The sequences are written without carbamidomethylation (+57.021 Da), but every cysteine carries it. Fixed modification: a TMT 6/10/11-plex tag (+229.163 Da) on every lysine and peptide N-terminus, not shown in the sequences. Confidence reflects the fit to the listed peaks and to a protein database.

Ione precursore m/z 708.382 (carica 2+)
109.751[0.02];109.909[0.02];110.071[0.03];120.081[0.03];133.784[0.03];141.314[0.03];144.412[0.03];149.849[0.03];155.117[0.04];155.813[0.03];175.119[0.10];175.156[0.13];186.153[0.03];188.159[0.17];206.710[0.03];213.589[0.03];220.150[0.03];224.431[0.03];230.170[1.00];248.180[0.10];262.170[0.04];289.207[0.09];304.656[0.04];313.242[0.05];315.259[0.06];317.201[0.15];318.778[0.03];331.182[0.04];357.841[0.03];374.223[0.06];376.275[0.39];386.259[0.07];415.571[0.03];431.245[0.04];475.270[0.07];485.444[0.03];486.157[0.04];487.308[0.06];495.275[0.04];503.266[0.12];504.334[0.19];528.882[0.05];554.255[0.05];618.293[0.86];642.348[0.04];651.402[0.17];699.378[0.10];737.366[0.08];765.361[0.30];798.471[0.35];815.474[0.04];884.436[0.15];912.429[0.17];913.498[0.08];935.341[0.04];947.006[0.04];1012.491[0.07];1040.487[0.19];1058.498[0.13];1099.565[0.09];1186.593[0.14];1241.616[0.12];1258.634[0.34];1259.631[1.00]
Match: SGEDFFQK
Reliability: near certain
Molecular formula: C59[13C]8H100N12[15N]2O19
Backbone bonds with an ion: 7 of 7
Precursor neutral mass: 1414.749 Da
Stretches of unproven order: none
Annotation: whole tag 230.170, b4+ 618.293, y1+ 376.275, y4+ 798.471, b5+ 765.361, y2+ 504.334, b7+ 1040.487, b6+ 912.429, y3+ 651.402, b1+ 317.201, a6+ 884.436, b3+ 503.266, p-H2O++ 699.378, a1+ 289.207, y7+ 1099.565, y5+ 913.498, a5+ 737.366, a3+ 475.270, a7+ 1012.491, b2+ 374.223, y2-NH3+ 487.308, imm(F) 120.081

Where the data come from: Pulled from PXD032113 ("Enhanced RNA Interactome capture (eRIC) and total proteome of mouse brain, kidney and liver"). Taxonomy: Mus musculus. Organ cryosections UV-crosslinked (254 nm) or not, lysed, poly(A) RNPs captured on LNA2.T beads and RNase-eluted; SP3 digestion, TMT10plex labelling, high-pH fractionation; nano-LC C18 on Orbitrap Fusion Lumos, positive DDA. The sample: strain: C57BL/6J; genotype: wild type. Digestion protease: trypsin. What were the spectra measured on? Orbitrap Fusion Lumos.